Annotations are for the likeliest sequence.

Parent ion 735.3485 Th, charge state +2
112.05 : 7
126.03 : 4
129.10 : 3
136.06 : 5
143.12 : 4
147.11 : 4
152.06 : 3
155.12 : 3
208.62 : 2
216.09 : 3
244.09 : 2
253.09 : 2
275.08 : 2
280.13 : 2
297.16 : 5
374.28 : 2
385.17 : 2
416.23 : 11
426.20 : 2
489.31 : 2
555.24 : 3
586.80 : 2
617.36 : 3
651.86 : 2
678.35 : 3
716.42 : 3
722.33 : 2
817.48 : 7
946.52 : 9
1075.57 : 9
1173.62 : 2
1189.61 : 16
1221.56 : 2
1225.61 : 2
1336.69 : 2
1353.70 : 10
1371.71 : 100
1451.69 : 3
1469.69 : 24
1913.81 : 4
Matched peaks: 147.11 [y1+ +K], 374.28 [y3+ +KV], 489.31 [y4+ +D], 617.36 [y5+ +Q], 817.48 [y7+ +TV], 946.52 [y8+ +E], 1075.57 [y9+ +E], 1189.61 [y10+ +N], 651.86 [y11++ +I], 129.10 [y1-H2O+], 586.80 [y10-NH3++], 297.16 [b3-H3PO4+], 426.20 [b4-H3PO4+], 555.24 [b5-H3PO4+], 1225.61 [b11-H3PO4+], 253.09 [a2+], 1469.69 [parent+]
Candidates, best first: {"S(ph)INEETVQDKVK": "very high"}
Modified residues: phosphorylation on S1
Monoisotopic mass: 1468.6811 Da
Mass error: +0.9 ppm
Intensity explained: 35%
Bonds covered: 9 of 11
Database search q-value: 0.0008

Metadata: This one is from Exaiptasia diaphana. Phosphoproteomics of the sea anemone Aiptasia comparing aposymbiotic (symbiont-free) and symbiotic anemones. Conditions of this sample: material: whole anemones; extract: TiO2 phosphopeptide enrichment after high pH fractionation. enzyme=trypsin. Multiply charged fragments may be listed at their singly charged m/z, since the data were charge-deconvoluted.